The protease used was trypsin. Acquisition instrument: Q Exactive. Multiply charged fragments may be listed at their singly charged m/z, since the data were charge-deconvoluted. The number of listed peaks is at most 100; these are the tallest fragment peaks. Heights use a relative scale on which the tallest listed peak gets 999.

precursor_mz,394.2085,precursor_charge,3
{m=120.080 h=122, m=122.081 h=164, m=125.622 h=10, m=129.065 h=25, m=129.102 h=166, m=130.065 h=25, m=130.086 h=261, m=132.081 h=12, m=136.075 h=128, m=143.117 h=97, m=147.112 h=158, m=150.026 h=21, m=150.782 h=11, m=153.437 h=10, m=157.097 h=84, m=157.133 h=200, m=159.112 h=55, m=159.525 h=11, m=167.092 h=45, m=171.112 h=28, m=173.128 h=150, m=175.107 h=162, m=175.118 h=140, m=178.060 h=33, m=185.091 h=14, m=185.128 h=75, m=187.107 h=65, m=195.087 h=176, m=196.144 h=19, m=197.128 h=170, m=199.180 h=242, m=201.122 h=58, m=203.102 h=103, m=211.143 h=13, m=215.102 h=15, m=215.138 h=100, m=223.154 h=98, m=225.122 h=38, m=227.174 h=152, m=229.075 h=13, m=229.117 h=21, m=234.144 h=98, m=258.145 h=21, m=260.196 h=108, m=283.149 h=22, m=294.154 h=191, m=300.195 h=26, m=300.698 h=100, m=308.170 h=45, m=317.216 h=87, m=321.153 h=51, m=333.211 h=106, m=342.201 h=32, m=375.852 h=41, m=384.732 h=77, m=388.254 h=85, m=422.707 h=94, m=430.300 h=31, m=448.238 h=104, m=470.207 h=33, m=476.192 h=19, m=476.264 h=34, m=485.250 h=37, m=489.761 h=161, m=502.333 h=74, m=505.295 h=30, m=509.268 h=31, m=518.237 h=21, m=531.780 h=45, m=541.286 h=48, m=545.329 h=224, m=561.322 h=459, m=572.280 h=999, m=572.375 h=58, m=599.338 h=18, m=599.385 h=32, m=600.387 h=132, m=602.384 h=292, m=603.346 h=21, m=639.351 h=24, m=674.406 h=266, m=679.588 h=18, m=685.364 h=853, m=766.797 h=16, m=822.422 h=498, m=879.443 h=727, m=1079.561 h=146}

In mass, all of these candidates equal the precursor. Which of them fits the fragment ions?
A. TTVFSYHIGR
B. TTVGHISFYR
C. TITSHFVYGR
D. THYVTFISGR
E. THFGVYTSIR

Option B.

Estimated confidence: 99%
Peak assignments:
175.118: y1
485.250: y3
572.280: y4
685.364: y5
822.422: y6
879.443: y7
489.761: y8(2+)
1079.561: y9
203.102: b2
321.153: y2-17
185.091: b2-18
175.107: a2
129.102: internal VG-28
157.097: internal VG
167.092: internal GH-28
173.128: internal TV-28
195.087: internal GH
201.122: internal TV
258.145: internal TVG
294.154: internal VGH
308.170: internal GHI
120.080: F immonium
136.075: Y immonium